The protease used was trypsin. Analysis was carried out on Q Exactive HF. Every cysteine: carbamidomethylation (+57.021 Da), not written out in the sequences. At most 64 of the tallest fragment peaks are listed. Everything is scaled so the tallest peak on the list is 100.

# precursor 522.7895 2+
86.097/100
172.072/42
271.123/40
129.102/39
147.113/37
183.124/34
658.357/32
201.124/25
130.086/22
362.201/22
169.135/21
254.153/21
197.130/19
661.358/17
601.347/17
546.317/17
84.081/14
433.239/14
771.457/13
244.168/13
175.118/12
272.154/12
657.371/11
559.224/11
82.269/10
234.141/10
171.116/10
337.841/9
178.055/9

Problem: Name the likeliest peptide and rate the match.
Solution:
  NGVLDIAGASK	almost certain, 99%

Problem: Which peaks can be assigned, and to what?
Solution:
ion	m/z
immonium K-NH3	84.081
immonium L/I	86.097
y1-H2O	129.102
y1-NH3	130.086
y1	147.113
b2	172.072
y2	234.141
y4	362.201
y5	433.239
y6	546.317
y7	661.358

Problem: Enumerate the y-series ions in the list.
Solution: y1, y2, y4, y5, y6 and y7.